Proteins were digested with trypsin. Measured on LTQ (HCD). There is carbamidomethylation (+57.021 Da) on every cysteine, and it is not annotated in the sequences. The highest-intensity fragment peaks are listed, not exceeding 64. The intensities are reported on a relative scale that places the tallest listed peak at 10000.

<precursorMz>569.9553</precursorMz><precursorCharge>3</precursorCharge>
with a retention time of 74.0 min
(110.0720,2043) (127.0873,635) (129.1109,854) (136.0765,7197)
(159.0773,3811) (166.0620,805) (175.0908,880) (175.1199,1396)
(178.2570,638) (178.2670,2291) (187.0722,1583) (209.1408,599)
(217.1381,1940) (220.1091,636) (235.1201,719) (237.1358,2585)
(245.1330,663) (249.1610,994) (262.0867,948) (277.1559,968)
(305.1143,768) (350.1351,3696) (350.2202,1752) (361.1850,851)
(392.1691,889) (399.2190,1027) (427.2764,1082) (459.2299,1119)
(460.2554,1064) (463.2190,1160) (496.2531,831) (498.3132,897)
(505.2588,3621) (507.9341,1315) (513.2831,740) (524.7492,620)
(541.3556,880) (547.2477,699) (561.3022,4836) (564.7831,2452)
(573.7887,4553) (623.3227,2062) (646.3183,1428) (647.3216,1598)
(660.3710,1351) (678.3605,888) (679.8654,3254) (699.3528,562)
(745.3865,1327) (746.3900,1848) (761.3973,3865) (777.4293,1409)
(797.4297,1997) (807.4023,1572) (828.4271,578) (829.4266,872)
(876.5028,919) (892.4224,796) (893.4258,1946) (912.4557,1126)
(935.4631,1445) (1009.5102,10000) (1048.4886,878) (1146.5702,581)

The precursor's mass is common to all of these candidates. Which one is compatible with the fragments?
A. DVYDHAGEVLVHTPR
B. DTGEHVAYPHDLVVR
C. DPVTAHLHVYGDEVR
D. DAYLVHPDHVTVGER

D
b and y ions matched: 1 for A, 2 for B, 1 for C and 21 for D.

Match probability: 0.99
Interpreted peaks: imm H 110.0720 | imm Y 136.0765 | a(2)+ 159.0773 | y(1)+ 175.1199 | b(2)+ 187.0722 | internal VH-CO 209.1408 | internal HP 235.1201 | internal VH 237.1358 | internal YL-CO 249.1610 | internal YL 277.1559 | b(3)+ 350.1351 | internal LVH 350.2202 | y(3)+ 361.1850 | y(7)++ 399.2190 | y(4)+ 460.2554 | b(4)+ 463.2190 | y(9)-H2O++ 496.2531 | y(9)++ 505.2588 | y(13)+++ 507.9341 | internal YLVH 513.2831 | b(9)++ 524.7492 | y(5)+ 561.3022 | y(10)-H2O++ 564.7831 | y(10)++ 573.7887 | y(11)++ 623.3227 | y(6)+ 660.3710 | y(12)++ 679.8654 | b(6)+ 699.3528 | y(13)++ 761.3973 | y(7)+ 797.4297 | b(8)-H2O+ 893.4258 | y(8)+ 912.4557 | y(9)+ 1009.5102 | b(9)+ 1048.4886 | y(10)+ 1146.5702
Further peaks fit a co-eluting peptide: MIM[Oxidation]VVDEAGR (2+, m/z 568.78): b(2)+ 245.1330 | b(3)+ 392.1691 | y(5)+ 547.2477 | y(6)+ 646.3183 | y(7)+ 745.3865 | y(8)+ 892.4224